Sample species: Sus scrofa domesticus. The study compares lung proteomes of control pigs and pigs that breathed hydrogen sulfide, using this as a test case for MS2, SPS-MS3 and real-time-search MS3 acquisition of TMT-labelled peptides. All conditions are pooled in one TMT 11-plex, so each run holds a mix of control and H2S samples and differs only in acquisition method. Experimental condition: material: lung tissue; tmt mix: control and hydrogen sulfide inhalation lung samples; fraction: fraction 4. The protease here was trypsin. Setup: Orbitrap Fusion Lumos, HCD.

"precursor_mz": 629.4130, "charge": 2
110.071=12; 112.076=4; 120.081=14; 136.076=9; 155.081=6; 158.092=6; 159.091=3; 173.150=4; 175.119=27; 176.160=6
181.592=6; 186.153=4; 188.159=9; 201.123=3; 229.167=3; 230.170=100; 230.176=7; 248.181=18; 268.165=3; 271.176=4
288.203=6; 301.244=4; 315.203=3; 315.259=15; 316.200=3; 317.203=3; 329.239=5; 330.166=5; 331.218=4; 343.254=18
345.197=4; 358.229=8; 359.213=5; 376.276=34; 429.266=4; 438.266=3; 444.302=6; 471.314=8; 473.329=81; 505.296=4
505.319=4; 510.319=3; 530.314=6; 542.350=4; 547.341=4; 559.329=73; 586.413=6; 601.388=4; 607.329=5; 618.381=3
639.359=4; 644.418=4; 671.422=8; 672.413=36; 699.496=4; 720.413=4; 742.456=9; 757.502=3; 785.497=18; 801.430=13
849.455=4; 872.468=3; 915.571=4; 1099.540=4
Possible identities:
  [TMT6plex]-LTDIIPK[TMT6plex] (0.99)
Modifications: a TMT 6/10/11-plex tag on the N-terminus and a TMT 6/10/11-plex tag on K7
Chemical formula: C53[13C]8H106N10[15N]2O15
Theoretical neutral mass: 1256.8110 Da
Share of listed intensity explained: 58%
Backbone bonds with an ion: 6 of 6
Measured neutral mass: 1256.811 Da
Stretches of unproven order: none
Peak annotations: 230.170 [whole tag]; 473.329 [y2]; 559.329 [b3]; 672.413 [b4]; 376.276 [y1]; 343.254 [b1]; 785.497 [b5]; 315.259 [a1]; 586.413 [y3]; 444.302 [b2]; 330.166 [int TDI]; 644.418 [a4]; 699.496 [y4]; 915.571 [y6]; 757.502 [a5]